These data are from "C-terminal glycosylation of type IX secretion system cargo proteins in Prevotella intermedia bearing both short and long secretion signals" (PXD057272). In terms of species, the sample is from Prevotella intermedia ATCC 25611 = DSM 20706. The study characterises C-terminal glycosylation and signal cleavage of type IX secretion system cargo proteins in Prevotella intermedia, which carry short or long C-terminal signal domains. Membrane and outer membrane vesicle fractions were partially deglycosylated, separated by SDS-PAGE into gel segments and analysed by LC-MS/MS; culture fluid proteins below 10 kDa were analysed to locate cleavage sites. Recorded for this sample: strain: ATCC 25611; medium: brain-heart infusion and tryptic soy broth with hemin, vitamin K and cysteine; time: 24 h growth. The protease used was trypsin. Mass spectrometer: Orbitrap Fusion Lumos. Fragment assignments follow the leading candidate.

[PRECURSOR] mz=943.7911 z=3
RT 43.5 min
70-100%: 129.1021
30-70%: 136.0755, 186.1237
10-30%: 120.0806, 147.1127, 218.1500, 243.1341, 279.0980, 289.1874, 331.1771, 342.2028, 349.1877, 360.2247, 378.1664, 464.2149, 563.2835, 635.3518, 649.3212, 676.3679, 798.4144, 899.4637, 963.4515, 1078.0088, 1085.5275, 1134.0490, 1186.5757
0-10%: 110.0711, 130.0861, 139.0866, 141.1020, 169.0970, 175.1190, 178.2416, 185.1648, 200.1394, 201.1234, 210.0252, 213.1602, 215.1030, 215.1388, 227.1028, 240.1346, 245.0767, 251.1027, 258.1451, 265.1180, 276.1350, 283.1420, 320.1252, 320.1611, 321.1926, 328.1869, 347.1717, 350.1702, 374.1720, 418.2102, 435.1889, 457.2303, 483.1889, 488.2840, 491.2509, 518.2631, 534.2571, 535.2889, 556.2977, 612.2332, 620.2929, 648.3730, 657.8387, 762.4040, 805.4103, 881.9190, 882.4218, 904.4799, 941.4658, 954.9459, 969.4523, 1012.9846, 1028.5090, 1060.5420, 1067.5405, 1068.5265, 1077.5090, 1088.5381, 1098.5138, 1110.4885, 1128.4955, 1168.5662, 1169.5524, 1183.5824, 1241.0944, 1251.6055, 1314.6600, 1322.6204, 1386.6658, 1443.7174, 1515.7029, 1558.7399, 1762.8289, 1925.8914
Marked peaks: 147.1127 [y1 +K]; 218.1500 [y2 +A]; 289.1874 [y3 +A]; 360.2247 [y4 +A]; 488.2840 [y5 +Q]; 635.3518 [y6 +F]; 798.4144 [y7 +Y]; 899.4637 [y8 +T]; 1028.5090 [y9 +E]; 1085.5275 [y10 +G]; 1186.5757 [y11 +T]; 1314.6600 [y12 +K]; 657.8387 [y12^2+]; 1443.7174 [y13 +E]; 1558.7399 [y14 +D]; 1762.8289 [y16 +GF]; 881.9190 [y16^2+]; 1925.8914 [y17 +Y]; 963.4515 [y17^2+]; 1012.9846 [y18^2+ +V]; 1077.5090 [y19^2+ +E]; 1134.0490 [y20^2+ +I]; 1183.5824 [y21^2+ +V]; 1241.0944 [y22^2+ +D]; 1322.6204 [y23^2+ +Y]; 186.1237 [b2 +GK]; 349.1877 [b3 +Y]; 464.2149 [b4 +D]; 563.2835 [b5 +V]; 676.3679 [b6 +I]; 805.4103 [b7 +E]; 904.4799 [b8 +V]; 1067.5405 [b9 +Y]; 1386.6658 [b12 +GFD]; 1515.7029 [b13 +E]; 129.1021 [y1-H2O]; 130.0861 [y1-NH3]; 200.1394 [y2-H2O]; 201.1234 [y2-NH3]; 534.2571 [y10-H2O^2+]; 1168.5662 [y11-H2O]; 1169.5524 [y11-NH3]; 649.3212 [y12-NH3^2+]; 954.9459 [y17-NH3^2+]; 169.0970 [b2-NH3]; 331.1771 [b3-H2O]; 321.1926 [a3]; 535.2889 [a5]; 648.3730 [a6]; 185.1648 [internal VI-CO]; 213.1602 [internal VI]; 215.1030 [internal DV]; 215.1388 [internal IE-CO]; 240.1346 [internal EK-H2O]; 243.1341 [internal IE]; 245.0767 [internal DE]; 251.1027 [internal YD-CO]; 258.1451 [internal EK]; 265.1180 [internal TY]; 276.1350 [internal FQ]; 279.0980 [internal YD]; 320.1252 [internal GFD]; 320.1611 [internal VYG]; 328.1869 [internal DVI]; 342.2028 [internal VIE]; 347.1717 [internal FQA]; 378.1664 [internal YDV]; 418.2102 [internal FQAA]; 457.2303 [internal DVIE]; 483.1889 [internal YGFD]; 491.2509 [internal YDVI]; 120.0806 [immonium F]; 136.0755 [immonium Y]; 882.4218 [y16^2+ isotope]; 1078.0088 [y19^2+ isotope]
ID: GKYDVIEVYGFDEKTGETYFQAAAK
Match confidence: firm, 99%
Alternatives: none found
Mods: none; Molecular formula: C130H189N29O42; Theoretical neutral mass: 2828.3545 Da; Explained intensity: 88%; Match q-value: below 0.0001; Precursor neutral mass: 2828.351 Da; Residues the ladder does not order: G1-K2, G10-F11